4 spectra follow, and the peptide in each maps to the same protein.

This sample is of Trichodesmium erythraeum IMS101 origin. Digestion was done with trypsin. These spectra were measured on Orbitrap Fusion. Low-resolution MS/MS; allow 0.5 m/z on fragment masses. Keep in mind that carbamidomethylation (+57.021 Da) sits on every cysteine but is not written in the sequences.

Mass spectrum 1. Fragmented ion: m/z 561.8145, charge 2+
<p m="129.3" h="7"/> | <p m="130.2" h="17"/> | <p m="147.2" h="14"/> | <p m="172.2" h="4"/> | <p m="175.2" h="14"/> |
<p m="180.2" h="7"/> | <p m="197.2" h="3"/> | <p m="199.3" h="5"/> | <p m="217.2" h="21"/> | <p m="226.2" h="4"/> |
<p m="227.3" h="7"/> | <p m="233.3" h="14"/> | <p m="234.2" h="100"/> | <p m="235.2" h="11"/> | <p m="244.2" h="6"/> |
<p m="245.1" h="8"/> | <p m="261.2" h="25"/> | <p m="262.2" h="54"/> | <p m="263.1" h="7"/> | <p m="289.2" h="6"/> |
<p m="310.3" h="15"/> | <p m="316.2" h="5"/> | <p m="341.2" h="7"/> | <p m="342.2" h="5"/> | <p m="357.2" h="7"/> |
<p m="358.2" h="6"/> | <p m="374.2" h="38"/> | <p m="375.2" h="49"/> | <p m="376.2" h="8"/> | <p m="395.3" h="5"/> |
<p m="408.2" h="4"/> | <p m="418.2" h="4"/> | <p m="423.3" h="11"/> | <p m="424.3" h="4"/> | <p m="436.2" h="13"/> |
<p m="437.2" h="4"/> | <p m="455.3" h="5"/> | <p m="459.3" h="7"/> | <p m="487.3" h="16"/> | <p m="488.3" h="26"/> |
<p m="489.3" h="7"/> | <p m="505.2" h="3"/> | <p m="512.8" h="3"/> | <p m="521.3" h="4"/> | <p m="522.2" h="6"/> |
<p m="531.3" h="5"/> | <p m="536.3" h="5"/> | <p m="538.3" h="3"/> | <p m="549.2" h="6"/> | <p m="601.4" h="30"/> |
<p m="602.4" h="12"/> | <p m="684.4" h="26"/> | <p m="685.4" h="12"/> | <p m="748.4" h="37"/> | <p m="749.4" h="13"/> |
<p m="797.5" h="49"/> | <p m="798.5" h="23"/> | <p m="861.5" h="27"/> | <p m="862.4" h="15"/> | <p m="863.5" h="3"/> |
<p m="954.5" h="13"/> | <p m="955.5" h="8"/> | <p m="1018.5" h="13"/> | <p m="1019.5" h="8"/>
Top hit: NFLM(ox)LLIDK
Probability: 99%
Marked peaks:
147.2: y1
262.2: y2
375.2: y3
488.3: y4
601.4: y5
748.4: y6
522.2: b4
505.2: b4-NH3
234.2: a2
245.1: b2-NH3 or y2-NH3
861.5: y7 or b7
376.2: y3 isotope
489.3: y4 isotope
602.4: y5 isotope
749.4: y6 isotope

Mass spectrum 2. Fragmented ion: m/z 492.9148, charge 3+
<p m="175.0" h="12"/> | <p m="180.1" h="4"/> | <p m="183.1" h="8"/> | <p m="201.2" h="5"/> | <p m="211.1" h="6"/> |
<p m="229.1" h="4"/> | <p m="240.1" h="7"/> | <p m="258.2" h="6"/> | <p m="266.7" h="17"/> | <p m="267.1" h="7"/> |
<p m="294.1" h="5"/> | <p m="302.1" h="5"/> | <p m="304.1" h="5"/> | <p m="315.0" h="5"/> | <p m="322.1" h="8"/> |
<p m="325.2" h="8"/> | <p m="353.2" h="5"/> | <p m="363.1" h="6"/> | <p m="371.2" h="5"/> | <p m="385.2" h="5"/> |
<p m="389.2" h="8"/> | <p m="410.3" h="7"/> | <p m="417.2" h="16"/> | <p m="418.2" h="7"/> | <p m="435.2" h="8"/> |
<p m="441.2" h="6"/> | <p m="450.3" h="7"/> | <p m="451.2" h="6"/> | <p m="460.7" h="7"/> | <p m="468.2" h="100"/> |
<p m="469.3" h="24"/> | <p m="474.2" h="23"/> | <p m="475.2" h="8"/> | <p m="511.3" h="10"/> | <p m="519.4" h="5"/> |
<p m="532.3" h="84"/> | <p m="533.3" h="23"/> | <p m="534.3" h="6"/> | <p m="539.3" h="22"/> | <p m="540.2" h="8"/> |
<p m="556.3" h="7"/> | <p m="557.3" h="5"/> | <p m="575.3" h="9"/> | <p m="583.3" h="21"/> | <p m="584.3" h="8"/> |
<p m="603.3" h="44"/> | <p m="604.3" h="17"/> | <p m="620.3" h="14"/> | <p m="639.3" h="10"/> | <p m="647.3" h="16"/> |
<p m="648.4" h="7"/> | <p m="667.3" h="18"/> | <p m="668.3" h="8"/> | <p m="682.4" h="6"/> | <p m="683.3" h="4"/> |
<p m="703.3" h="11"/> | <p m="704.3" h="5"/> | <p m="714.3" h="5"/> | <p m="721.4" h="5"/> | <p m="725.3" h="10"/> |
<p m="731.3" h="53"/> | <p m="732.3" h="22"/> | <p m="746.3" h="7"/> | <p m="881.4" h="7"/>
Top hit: RM(ox)LGEQVDPLM(ox)R
Probability: 99%
Marked peaks:
175.0: y1
322.1: y2
435.2: y3
532.3: y4
266.7: y4++
647.3: y5
746.3: y6
417.2: b3
474.2: b4
603.3: b5
302.1: b5++
731.3: b6
714.3: b6-NH3
389.2: a3
575.3: a5
475.2: b4 isotope
533.3: y4 isotope
604.3: b5 isotope
648.4: y5 isotope
732.3: b6 isotope

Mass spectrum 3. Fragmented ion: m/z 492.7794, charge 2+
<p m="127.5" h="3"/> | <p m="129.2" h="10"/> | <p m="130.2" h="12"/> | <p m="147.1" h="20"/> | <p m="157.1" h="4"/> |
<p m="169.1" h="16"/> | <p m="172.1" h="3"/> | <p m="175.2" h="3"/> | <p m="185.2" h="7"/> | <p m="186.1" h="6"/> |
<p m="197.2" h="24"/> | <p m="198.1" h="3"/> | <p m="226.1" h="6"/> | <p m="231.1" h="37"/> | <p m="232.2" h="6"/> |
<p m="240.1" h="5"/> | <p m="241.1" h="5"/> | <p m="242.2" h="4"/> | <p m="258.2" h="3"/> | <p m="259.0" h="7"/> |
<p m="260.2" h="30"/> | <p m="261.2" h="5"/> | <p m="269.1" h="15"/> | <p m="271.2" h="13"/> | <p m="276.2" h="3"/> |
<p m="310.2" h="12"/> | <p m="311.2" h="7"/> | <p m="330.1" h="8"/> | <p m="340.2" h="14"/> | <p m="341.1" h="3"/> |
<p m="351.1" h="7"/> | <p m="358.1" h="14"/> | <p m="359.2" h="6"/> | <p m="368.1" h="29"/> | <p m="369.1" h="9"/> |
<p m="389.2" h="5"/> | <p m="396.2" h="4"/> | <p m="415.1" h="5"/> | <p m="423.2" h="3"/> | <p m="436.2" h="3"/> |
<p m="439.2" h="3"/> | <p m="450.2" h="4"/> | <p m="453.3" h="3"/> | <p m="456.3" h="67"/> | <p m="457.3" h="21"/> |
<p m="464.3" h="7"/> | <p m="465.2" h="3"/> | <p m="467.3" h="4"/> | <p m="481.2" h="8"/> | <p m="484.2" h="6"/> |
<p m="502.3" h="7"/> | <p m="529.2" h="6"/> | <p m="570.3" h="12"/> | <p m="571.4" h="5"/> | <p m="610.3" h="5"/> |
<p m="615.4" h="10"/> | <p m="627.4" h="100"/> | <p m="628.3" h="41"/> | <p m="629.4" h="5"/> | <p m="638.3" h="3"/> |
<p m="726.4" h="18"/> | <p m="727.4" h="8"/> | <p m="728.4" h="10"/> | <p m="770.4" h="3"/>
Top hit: (pyro)-QFVGNPVIK
Probability: 99%
Marked peaks:
147.1: y1
260.2: y2
359.2: y3
456.3: y4
570.3: y5
627.4: y6
726.4: y7
259.0: b2
358.1: b3
415.1: b4
529.2: b5
129.2: y1-H2O
610.3: y6-NH3
340.2: b3-H2O
231.1: a2
330.1: a3
457.3: y4 isotope
571.4: y5 isotope
628.3: y6 isotope
727.4: y7 isotope

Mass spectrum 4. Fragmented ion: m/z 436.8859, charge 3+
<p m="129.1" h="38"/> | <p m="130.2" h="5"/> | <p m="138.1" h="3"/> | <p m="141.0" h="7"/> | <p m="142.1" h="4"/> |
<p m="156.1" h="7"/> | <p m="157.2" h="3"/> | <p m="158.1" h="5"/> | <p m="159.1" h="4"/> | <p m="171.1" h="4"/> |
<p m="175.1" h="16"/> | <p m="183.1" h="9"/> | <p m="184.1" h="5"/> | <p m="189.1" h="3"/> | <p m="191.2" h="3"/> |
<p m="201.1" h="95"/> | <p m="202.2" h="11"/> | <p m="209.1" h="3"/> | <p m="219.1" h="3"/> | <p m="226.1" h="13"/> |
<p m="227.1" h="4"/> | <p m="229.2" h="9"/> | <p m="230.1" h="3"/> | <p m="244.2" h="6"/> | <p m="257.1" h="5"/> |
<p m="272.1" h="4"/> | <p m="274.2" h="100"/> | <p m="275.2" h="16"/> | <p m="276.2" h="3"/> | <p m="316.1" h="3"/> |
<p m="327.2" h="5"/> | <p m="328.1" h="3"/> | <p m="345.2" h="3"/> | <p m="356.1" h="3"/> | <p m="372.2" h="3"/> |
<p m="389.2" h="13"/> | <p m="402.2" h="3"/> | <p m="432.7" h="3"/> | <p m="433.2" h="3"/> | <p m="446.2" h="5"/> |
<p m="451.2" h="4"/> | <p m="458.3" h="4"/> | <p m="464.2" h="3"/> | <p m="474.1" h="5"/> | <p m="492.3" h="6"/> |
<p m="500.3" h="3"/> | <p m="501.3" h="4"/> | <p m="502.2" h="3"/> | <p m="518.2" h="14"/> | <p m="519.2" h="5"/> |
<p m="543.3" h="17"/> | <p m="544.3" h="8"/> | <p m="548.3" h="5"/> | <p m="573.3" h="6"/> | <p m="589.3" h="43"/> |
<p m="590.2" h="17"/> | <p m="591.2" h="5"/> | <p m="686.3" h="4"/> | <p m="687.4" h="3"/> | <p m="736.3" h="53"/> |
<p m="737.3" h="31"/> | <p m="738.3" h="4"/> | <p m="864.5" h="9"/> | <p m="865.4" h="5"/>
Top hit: DLTDKFAEDVR
Probability: 99%
Marked peaks:
175.1: y1
274.2: y2
389.2: y3
518.2: y4
589.3: y5
736.3: y6
864.5: y7
432.7: y7++
229.2: b2
573.3: b5
158.1: y1-NH3
257.1: y2-NH3
372.2: y3-NH3
500.3: y4-H2O
501.3: y4-NH3
201.1: a2
519.2: y4 isotope
590.2: y5 isotope
737.3: y6 isotope
865.4: y7 isotope

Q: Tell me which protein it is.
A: ATP synthase subunit delta (atpH, Q112Z5).

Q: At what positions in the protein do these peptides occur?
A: DLTDKFAEDVR (24-34), QFVGNPVIK (48-56), RMLGEQVDPLMR (66-77), NFLMLLIDK (78-86).

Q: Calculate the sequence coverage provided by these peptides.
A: Coverage = 41/182 residues = 23%.